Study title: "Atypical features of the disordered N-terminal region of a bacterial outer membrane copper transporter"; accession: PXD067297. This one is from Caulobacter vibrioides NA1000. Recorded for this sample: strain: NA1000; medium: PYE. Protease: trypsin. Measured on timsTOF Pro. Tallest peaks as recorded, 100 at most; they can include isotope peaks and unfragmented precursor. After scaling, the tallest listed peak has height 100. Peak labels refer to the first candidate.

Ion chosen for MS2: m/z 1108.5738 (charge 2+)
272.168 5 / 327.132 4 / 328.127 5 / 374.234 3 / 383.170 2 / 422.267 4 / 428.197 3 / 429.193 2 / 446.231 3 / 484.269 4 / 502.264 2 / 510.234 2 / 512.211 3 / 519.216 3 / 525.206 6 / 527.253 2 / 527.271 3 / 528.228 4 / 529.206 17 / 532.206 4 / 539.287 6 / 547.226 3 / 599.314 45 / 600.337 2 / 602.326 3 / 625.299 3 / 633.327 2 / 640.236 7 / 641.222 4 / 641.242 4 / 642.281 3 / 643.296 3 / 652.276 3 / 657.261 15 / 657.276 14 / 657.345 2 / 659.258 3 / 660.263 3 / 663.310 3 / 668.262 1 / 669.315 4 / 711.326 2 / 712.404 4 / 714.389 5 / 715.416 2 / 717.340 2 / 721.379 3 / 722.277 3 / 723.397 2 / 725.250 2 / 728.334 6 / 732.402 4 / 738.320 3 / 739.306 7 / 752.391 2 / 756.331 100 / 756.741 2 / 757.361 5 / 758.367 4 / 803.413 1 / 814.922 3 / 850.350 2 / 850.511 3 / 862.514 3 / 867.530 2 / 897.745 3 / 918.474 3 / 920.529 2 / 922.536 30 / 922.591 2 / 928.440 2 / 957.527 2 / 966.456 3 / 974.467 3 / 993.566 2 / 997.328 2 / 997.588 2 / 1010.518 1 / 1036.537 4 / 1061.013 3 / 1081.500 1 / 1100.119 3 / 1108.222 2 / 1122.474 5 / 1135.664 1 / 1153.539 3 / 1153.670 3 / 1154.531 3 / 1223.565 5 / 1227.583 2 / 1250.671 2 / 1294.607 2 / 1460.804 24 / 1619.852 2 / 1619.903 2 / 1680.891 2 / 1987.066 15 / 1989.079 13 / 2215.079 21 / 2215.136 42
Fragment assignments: b7 (756.331), y5 (599.314), y8 (922.536), y14 (1460.804), b5 (529.206), b6 (657.261), y19 (1987.066), b7-NH3 (739.306), b6-NH3 (640.236), a7 (728.334), y2 (272.168), b12 (1223.565), b3 (327.132), b6-NH3 isotope (641.242), y6 (712.404), b9 (966.456), b7-H2O (738.320), int(PMAQ) (428.197), y9 (993.566), y12 (1250.671), b13 (1294.607), y4 (502.264), b10 (1081.500), y11 (1135.664)
Candidate sequences:
  DNPMAQVPLDAAAPILPETPR (confidence 99%)
Molecular formula: C97H158N26O31S; Monoisotopic mass: 2215.1307 Da; Share of listed intensity explained: 51%; Cleavage: one end was not made by the enzyme; Order not fixed by the main ion series: D1-N2, M4-A5, P8-L9, P14-I15, E18-T19, P20-R21